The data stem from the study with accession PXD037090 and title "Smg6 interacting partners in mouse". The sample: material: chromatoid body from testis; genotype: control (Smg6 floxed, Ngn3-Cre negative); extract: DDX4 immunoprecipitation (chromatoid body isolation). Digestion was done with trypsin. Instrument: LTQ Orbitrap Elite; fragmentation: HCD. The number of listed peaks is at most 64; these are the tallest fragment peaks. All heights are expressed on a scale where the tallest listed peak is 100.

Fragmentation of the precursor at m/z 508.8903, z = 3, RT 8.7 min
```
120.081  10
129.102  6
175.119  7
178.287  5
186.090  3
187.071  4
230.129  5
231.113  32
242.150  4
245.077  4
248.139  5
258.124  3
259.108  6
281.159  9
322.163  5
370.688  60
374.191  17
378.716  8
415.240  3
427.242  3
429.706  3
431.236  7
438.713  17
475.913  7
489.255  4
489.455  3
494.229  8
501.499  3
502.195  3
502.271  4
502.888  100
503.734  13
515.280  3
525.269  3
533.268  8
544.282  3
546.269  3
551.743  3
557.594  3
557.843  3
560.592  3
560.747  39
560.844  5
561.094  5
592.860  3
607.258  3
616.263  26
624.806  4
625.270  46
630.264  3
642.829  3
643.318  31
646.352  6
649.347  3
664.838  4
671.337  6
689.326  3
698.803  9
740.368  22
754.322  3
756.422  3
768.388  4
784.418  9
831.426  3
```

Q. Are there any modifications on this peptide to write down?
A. No, there is none to report.

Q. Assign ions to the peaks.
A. 175.119 is y1 +R; 281.159 is y4++ +ERT; 374.191 is y6++ +GE; 438.713 is y7++ +E; 560.747 is y9++ +DE; 625.270 is y10++ +E; 698.803 is y11++ +F; 415.240 is y3-NH3; 544.282 is y4-NH3; 429.706 is y7-H2O++; 494.229 is y8-H2O++; 551.743 is y9-H2O++; 616.263 is y10-H2O++; 258.124 is b2-H2O; 259.108 is b2-NH3; 502.195 is b4-H2O; 248.139 is a2; 502.888 is precursor-H2O+++; 187.071 is internal EG; 245.077 is internal ED; 120.081 is Imm-F

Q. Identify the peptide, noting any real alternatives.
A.
1) QFEDEEGEERTR, high